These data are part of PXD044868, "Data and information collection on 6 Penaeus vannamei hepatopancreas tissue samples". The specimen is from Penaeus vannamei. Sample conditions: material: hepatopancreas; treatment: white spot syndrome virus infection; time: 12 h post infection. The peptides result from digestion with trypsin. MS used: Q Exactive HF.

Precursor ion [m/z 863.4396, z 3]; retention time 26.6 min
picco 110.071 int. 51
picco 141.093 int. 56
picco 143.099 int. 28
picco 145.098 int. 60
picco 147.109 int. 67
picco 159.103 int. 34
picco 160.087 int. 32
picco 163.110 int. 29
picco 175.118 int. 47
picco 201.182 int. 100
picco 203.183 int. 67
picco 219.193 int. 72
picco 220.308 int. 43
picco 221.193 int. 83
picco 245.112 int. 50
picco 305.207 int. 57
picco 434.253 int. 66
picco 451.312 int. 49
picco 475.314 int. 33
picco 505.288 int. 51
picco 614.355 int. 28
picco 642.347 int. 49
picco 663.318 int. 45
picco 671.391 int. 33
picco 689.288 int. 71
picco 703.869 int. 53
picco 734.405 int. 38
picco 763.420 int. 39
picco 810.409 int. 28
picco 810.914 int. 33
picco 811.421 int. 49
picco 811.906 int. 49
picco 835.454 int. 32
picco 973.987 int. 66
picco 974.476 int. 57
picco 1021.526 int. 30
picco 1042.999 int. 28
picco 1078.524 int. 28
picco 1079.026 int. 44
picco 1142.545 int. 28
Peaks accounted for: 110.071 (immonium H), 245.112 (y2+), 434.253 (b1+), 505.288 (b2+), 614.355 (a3+), 642.347 (b3+), 703.869 (y12++), 810.914 (y14++), 811.421 (y14++ isotope), 1021.526 (y9+)
Call: [+304.2054]-EAHPNDVDQTRPEIPRPSPE (fairly confident)
Modified residues: an iTRAQ 8-plex tag on the N-terminus
Matched intensity: 24%
Bonds covered: 7 of 19
Source protein: Uncharacterized protein (C7M84_001777, A0A3R7PQK0)
Protein positions: 137-156
Protein's organism: Penaeus vannamei
Specificity: one end was not made by the enzyme